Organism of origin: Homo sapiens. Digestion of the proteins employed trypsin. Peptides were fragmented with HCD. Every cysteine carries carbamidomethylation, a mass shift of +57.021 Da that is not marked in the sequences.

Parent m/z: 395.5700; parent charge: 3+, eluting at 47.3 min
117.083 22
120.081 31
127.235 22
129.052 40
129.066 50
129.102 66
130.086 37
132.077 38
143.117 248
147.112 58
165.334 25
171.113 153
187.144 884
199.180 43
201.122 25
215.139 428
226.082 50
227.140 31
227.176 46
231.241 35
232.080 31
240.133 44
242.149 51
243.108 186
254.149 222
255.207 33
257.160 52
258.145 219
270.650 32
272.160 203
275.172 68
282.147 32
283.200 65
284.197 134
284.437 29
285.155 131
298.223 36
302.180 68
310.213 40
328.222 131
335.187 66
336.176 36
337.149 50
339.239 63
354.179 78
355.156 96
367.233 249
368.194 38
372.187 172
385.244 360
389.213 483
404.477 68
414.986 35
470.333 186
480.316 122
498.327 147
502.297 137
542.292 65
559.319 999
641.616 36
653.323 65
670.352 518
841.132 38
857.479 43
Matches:
1. TLLGLQGLNQK (confidence 0.99)
Elemental formula: C52H93N15O16
Precursor error: -3.6 ppm
Matched intensity: 78%
Bonds covered: 9 of 10
Protein: Guanylyl cyclase-activating protein 3 (GUCA1C, O95843)
Position in protein: 42-52
Observed mass: 1183.688 Da
Residues the ladder does not order: T1-L2
Fragment annotation: 129.102 [y1-H2O]; 130.086 [y1-NH3]; 143.117 [int(LG-CO)]; 147.112 [y1]; 171.113 [int(LG)]; 187.144 [a2]; 199.180 [int(LL-CO)]; 215.139 [b2]; 227.176 [int(LL)]; 242.149 [int(LQ)]; 243.108 [int(NQ)]; 257.160 [y2-H2O]; 258.145 [y2-NH3]; 275.172 [y2]; 284.197 [int(LLG)]; 285.155 [int(GLN)]; 310.213 [b3-H2O]; 328.222 [b3]; 367.233 [b4-H2O]; 372.187 [y3-NH3]; 385.244 [b4]; 389.213 [y3]; 470.333 [a5]; 480.316 [b5-H2O]; 498.327 [b5]; 502.297 [y4]; 542.292 [y5-NH3]; 559.319 [y5]; 670.352 [y6-NH3]; 857.479 [y8]